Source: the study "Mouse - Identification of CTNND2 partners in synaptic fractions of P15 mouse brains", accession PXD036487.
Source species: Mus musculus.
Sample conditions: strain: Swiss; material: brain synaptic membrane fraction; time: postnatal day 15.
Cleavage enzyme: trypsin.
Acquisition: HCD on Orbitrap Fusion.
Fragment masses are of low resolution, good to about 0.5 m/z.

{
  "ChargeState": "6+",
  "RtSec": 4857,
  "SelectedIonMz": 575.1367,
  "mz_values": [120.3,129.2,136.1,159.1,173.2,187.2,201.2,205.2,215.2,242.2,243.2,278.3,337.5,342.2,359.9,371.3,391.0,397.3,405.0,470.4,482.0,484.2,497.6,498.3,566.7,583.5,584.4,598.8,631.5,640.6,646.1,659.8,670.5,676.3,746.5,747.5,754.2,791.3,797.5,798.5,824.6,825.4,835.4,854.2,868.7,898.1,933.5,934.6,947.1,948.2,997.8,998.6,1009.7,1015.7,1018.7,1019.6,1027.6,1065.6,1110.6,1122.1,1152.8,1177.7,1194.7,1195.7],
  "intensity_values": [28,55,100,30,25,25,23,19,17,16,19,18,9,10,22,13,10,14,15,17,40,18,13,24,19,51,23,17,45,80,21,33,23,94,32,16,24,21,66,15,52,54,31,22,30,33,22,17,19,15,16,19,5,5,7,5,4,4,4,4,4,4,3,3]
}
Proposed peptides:
* LKEIVYPTIEETHWLSNLESTHWLEHIK (prob. 99%)
PTMs: none
Molecular formula: C160H241N39O46
Monoisotopic mass: 3444.7718 Da
Error: +1.4 ppm
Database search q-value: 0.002
Organism: Mus musculus
Peaks accounted for: 397.3 y3; 825.4 y6; 482.0 y7++; 640.6 y10++; 854.2 y14++; 947.1 y15++; 1015.7 y16++; 868.7 y21+++; 242.2 b2; 371.3 b3; 484.2 b4; 583.5 b5; 746.5 b6; 1027.6 b17++; 129.2 y1-H2O; 1018.7 b17-H2O++; 754.2 y12++ or y18+++; 797.5 y19+++ or y13++; 136.1 immonium Y; 159.1 immonium W; 584.4 b5 isotope; 747.5 b6 isotope